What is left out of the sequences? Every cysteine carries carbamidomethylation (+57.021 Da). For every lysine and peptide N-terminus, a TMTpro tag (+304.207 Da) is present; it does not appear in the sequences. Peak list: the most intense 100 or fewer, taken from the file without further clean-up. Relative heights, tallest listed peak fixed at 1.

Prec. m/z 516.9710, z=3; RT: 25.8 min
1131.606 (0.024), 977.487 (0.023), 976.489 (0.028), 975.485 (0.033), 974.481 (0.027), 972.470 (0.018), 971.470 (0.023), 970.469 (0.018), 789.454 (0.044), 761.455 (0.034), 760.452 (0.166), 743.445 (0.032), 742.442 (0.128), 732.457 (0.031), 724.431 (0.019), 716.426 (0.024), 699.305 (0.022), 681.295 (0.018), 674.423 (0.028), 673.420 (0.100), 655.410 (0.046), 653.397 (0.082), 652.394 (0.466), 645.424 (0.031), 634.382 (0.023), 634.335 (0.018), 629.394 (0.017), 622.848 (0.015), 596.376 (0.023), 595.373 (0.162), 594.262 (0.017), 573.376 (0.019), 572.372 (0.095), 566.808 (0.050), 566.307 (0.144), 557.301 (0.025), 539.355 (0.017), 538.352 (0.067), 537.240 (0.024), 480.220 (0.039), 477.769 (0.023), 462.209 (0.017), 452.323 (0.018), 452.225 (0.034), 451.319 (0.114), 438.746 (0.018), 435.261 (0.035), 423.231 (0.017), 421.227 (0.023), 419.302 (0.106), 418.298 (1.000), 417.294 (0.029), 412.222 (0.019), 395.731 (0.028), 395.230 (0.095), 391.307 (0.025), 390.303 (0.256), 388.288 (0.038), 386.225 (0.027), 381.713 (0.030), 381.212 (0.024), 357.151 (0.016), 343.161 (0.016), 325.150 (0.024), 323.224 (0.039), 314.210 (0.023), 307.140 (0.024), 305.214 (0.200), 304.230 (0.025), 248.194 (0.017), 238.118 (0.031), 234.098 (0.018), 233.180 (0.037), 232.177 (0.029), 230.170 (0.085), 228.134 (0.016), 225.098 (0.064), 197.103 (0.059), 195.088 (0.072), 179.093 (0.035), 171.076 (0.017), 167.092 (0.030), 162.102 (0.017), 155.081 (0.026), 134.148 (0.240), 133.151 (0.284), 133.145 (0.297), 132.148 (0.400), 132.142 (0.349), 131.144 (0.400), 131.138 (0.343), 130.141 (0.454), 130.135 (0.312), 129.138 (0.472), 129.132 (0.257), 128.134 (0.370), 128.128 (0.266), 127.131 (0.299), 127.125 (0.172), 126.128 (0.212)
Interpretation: LPGTSHGGSK (high, 99%)
Mass error: -0.3 ppm
Intensity explained: 90%
Bond coverage: 8 of 9
Protein match: Structural maintenance of chromosomes flexible hinge domain-containing protein 1 (Smchd1, Q6P5D8)
Organism: Mus musculus
Precursor neutral mass: 1547.891 Da
Residues whose order the peaks leave open: P2-G3
Assigned peaks: 451.319 (y1); 538.352 (y2); 595.373 (y3); 652.394 (y4); 789.454 (y5); 395.230 (y5^2+); 438.746 (y6^2+); 1131.606 (y9); 566.307 (y9^2+); 418.298 (b1); 572.372 (b3); 673.420 (b4); 760.452 (b5); 477.769 (b7^2+); 634.382 (y4-H2O); 386.225 (y5-H2O^2+); 557.301 (y9-H2O^2+); 655.410 (b4-H2O); 742.442 (b5-H2O); 390.303 (a1); 645.424 (a4); 732.457 (a5); 155.081 (int. PG); 167.092 (int. HG-CO); 195.088 (int. HG); 197.103 (int. SH-CO); 225.098 (int. SH); 343.161 (int. PGTS); 480.220 (int. PGTSH); 537.240 (int. PGTSHG); 305.214 (whole tag); 126.128 (reporter); 127.125 (reporter); 127.131 (reporter); 128.128 (reporter); 128.134 (reporter); 129.132 (reporter); 129.138 (reporter); 130.135 (reporter); 130.141 (reporter); 131.138 (reporter); 131.144 (reporter); 132.142 (reporter); 132.148 (reporter); 133.145 (reporter); 133.151 (reporter); 134.148 (reporter); 391.307 (a1 13C); 395.731 (y5^2+ 13C); 419.302 (b1 13C); 452.323 (y1 13C); 539.355 (y2 13C); 566.808 (y9^2+ 13C); 573.376 (b3 13C); 596.376 (y3 13C); 653.397 (y4 13C); 674.423 (b4 13C); 743.445 (b5-H2O 13C); 761.455 (b5 13C)

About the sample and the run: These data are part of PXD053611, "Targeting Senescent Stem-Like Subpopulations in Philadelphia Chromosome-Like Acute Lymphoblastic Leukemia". Taxonomy: Mus musculus. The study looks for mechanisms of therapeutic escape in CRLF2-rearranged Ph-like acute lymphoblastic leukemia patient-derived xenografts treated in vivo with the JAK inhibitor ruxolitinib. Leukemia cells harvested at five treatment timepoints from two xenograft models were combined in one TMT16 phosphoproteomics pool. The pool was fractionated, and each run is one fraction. Conditions of this sample: run type: fraction series; material: leukemia cells from xenograft; health: CRLF2-rearranged Ph-like B-cell acute lymphoblastic leukemia; treatment: ruxolitinib in vivo; extract: TiO2 phosphopeptide enrichment; mixed channels: ruxolitinib 0, 3, 7, 28, 56 days in two xenograft models; fraction: 2. Digestion enzyme: trypsin. Instrument: Q Exactive HF, HCD.